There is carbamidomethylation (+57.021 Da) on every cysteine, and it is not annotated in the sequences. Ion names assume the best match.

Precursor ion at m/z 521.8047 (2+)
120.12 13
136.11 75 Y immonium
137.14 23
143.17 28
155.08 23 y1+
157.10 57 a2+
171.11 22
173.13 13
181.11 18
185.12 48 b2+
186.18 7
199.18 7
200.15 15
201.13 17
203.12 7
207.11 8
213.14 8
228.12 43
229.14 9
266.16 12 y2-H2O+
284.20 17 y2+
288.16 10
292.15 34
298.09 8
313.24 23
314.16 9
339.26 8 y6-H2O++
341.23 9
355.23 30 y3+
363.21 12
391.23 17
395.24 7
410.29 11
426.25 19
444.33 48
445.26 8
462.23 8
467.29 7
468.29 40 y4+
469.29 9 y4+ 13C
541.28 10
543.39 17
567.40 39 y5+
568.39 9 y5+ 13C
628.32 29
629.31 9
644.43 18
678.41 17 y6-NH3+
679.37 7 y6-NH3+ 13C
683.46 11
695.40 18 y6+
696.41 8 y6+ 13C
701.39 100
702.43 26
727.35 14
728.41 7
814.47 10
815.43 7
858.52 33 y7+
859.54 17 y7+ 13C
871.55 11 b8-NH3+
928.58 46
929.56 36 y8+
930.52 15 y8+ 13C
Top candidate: LAYQVLAEK(+8.01)
Confidence in the match: 0.99
Chemical formula: C42[13C]6H79N9[15N]2O14 | Mass error: -0.1 ppm | Matched intensity: 41% | Bonds covered: 8 of 8 | Observed mass: 1041.595 Da | Order taken from the database: none

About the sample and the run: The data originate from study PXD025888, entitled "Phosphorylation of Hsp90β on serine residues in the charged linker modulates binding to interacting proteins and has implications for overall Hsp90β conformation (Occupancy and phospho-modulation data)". Biological source: Homo sapiens. The measurements were made on Orbitrap Fusion. Fragments were measured at unit resolution, so match them within 0.5 m/z.